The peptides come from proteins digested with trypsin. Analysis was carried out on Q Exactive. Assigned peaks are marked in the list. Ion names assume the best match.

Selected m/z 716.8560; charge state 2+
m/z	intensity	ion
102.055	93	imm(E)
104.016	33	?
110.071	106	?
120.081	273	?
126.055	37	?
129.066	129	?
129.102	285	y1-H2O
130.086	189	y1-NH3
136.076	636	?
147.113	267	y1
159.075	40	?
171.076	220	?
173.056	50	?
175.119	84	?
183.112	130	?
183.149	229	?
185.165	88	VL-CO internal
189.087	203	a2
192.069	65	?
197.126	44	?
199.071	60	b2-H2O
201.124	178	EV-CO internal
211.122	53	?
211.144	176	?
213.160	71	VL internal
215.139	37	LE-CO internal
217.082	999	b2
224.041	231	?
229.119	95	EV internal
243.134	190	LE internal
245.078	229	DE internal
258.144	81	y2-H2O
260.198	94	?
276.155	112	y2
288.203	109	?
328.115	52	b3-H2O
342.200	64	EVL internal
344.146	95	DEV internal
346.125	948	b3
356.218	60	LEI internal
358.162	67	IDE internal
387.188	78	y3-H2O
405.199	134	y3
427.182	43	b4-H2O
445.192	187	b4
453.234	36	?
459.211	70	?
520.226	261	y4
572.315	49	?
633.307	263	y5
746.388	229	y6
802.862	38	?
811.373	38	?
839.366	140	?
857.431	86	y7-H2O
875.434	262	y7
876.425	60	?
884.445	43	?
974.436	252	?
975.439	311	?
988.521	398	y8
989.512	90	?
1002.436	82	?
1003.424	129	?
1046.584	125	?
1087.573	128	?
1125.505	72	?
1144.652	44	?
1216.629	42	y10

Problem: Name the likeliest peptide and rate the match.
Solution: TDEVLEIIDEEK, 99%